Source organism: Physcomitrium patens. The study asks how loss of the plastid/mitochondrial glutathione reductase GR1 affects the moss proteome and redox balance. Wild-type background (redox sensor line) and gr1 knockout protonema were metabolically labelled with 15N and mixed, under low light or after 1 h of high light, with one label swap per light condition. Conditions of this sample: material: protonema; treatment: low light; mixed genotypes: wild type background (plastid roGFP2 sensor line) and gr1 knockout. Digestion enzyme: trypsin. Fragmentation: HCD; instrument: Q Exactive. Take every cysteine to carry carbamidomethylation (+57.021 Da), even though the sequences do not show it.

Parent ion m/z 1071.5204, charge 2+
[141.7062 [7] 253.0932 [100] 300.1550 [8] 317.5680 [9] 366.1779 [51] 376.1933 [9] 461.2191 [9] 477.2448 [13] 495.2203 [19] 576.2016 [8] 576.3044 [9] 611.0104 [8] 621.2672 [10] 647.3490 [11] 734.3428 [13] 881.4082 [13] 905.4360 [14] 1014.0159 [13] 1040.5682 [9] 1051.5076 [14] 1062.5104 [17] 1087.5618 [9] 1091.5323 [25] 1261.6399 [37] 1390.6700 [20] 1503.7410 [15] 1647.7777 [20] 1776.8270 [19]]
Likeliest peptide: DHIEGSLEGLSVEEAVTSNR 99%
PTMs: none; Monoisotopic mass: 2141.0237 Da; Precursor error: +1.2 ppm; Matched intensity: 85%; Backbone bonds with an ion: 13 of 19; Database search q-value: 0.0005; Neutral mass: 2141.026 Da; Stretches of unproven order: G5-S6, G9-L10, S11-V12, S18-R20
Fragment assignments:
[141.7062 [7](?) 253.0932 [100](b2) 300.1550 [8](int. IEG) 317.5680 [9](?) 366.1779 [51](b3) 376.1933 [9](y3) 461.2191 [9](?) 477.2448 [13](y4) 495.2203 [19](b4) 576.2016 [8](?) 576.3044 [9](y5) 611.0104 [8](?) 621.2672 [10](b6-H2O) 647.3490 [11](y6) 734.3428 [13](b7-H2O) 881.4082 [13](b8) 905.4360 [14](y8) 1014.0159 [13](y19 2+) 1040.5682 [9](?) 1051.5076 [14](b10) 1062.5104 [17](parent-H2O 2+) 1087.5618 [9](?) 1091.5323 [25](y10) 1261.6399 [37](y12) 1390.6700 [20](y13) 1503.7410 [15](y14) 1647.7777 [20](b16-H2O) 1776.8270 [19](?)]